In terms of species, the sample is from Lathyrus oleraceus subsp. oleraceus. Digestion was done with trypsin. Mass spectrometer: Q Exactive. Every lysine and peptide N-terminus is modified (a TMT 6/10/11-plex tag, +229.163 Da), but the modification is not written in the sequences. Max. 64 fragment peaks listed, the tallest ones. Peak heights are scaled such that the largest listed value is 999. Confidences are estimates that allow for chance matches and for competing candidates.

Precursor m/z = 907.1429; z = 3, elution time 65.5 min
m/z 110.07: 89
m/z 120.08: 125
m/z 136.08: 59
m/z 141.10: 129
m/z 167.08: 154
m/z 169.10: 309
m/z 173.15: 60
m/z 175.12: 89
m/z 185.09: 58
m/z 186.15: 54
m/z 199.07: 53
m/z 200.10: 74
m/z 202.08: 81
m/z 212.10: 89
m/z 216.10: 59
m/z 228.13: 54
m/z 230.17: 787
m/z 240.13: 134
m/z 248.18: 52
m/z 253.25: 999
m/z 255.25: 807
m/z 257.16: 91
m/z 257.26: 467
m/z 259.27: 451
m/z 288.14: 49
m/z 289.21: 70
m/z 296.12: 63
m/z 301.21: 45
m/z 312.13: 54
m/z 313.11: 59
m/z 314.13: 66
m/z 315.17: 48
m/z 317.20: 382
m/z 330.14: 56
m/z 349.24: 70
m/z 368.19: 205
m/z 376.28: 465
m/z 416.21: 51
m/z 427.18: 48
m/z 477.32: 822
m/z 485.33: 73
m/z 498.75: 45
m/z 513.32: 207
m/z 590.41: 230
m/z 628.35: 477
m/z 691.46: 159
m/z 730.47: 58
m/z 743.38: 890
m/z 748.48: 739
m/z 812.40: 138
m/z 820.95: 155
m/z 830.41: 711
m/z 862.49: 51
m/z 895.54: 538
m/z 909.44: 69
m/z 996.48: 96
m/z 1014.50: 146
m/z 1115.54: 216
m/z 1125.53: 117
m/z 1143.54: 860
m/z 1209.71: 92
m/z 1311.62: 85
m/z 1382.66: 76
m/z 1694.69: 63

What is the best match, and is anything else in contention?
{"SPVDDSPSEPAAQSNLFGTITK": "99%"}

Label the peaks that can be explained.
376.28 is y1+; 477.32 is y2+; 590.41 is y3+; 691.46 is y4+; 748.48 is y5+; 895.54 is y6+; 1209.71 is y9+; 317.20 is b1+; 513.32 is b3+; 628.35 is b4+; 743.38 is b5+; 830.41 is b6+; 1014.50 is b8+; 1143.54 is b9+; 1311.62 is b11+; 1382.66 is b12+; 730.47 is y5-H2O+; 812.40 is b6-H2O+; 909.44 is b7-H2O+; 996.48 is b8-H2O+; 1125.53 is b9-H2O+; 289.21 is a1+; 485.33 is a3+; 1115.54 is a9+; 141.10 is internal PA-CO; 167.08 is internal SP-H2O; 169.10 is internal PA; 185.09 is internal SP; 200.10 is internal AQ; 202.08 is internal SN; 216.10 is internal QS; 228.13 is internal NL; 240.13 is internal PAA; 296.12 is internal PSE-H2O; 312.13 is internal QSN-H2O; 314.13 is internal PSE; 315.17 is internal SNL; 330.14 is internal QSN; 368.19 is internal PAAQ; 427.18 is internal PVDD; 120.08 is Imm-F; 230.17 is cleaved tag

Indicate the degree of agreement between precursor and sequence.
The computed m/z is 907.1445; the error is therefore -1.8 ppm.

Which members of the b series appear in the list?
b1, b3, b4, b5, b6, b8, b9, b11 and b12.